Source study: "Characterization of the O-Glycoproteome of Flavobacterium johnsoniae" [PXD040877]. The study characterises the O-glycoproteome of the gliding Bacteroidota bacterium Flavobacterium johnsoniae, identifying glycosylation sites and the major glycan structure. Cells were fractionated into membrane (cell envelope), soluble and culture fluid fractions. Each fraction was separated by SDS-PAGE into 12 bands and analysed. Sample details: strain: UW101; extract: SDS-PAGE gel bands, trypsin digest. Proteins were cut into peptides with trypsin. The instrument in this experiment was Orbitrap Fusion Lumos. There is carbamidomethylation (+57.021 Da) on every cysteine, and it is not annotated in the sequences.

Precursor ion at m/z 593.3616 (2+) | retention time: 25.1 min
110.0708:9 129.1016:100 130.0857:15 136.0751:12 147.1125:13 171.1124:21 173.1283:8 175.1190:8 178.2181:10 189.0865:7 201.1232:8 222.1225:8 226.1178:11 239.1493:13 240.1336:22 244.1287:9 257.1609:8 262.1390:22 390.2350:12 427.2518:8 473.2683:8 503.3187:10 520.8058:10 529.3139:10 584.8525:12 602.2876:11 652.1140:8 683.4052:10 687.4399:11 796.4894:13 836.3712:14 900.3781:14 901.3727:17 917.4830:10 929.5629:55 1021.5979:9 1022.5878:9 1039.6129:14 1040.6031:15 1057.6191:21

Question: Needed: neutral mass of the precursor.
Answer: Using (m/z − 1.00728) × 2, the mass is 1184.709 Da.

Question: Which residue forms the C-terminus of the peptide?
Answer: Lysine [K].

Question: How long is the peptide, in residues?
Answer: 10 residues long.

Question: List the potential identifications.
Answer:
1) KQLEALLKDK | 0.99

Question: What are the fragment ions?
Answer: 129.1016 (y1-H2O); 130.0857 (y1-NH3); 147.1125 (y1); 239.1493 (b2-H2O); 240.1336 (b2-NH3); 244.1287 (y2-H2O); 257.1609 (b2); 262.1390 (y2); 390.2350 (y3); 427.2518 (internal LEAL); 503.3187 (y4); 520.8058 (y9-NH3 2+); 529.3139 (y9 2+); 584.8525 (parent-NH3 2+); 683.4052 (b6); 687.4399 (y6); 796.4894 (b7); 929.5629 (y8); 1021.5979 (b9-H2O); 1022.5878 (b9-NH3); 1039.6129 (b9); 1040.6031 (y9-NH3); 1057.6191 (y9)

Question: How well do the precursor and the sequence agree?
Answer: Error in ppm: -3.6 (calculated m/z 593.3637).

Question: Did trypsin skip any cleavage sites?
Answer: The count is 2, after K1 and K8.